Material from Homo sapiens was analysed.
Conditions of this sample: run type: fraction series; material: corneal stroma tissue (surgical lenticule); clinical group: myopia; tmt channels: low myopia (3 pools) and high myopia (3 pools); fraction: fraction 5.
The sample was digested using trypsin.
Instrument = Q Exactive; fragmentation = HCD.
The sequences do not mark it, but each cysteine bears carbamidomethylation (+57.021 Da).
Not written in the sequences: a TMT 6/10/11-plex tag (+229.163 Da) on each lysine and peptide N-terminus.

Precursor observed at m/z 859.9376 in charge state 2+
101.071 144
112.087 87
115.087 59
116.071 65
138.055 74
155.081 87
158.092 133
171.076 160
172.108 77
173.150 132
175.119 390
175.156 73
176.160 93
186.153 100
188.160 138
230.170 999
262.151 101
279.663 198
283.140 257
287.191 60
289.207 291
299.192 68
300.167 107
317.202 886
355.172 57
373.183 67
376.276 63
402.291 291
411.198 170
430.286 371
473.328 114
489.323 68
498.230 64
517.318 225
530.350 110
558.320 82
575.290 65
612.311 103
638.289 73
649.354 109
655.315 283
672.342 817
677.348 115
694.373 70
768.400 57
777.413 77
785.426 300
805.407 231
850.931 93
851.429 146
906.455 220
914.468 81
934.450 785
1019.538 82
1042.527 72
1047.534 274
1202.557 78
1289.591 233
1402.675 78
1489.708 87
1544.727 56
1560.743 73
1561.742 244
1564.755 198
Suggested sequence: SISCQEIPGQQSR
Chance of being right: 0.99
Mods: only the fixed ones
Chemical formula: C67[13C]4H120N21[15N]O25S
Theoretical neutral mass: 1717.8620 Da
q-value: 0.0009
Residues the ladder does not order: G9-Q11
Ions assigned:
101.071 144 imm(Q)
112.087 87 imm(R-NH3)
115.087 59 none
116.071 65 none
138.055 74 none
155.081 87 int. PG
158.092 133 y1-NH3
171.076 160 none
172.108 77 none
173.150 132 none
175.119 390 y1
175.156 73 none
176.160 93 none
186.153 100 none
188.160 138 none
230.170 999 intact tag
262.151 101 y2
279.663 198 none
283.140 257 int. PGQ
287.191 60 none
289.207 291 a1
299.192 68 none
300.167 107 none
317.202 886 b1
355.172 57 none
373.183 67 y3-NH3
376.276 63 none
402.291 291 a2
411.198 170 int. PGQQ
430.286 371 b2
473.328 114 none
489.323 68 a3
498.230 64 int. PGQQS
517.318 225 b3
530.350 110 none
558.320 82 none
575.290 65 y5
612.311 103 none
638.289 73 none
649.354 109 a4
655.315 283 y6-NH3
672.342 817 y6
677.348 115 b4
694.373 70 none
768.400 57 y7-NH3
777.413 77 a5
785.426 300 y7
805.407 231 b5
850.931 93 parent-H2O++
851.429 146 parent-NH3++
906.455 220 a6
914.468 81 y8
934.450 785 b6
1019.538 82 a7
1042.527 72 y9
1047.534 274 b7
1202.557 78 y10
1289.591 233 y11
1402.675 78 y12
1489.708 87 none
1544.727 56 none
1560.743 73 none
1561.742 244 none
1564.755 198 none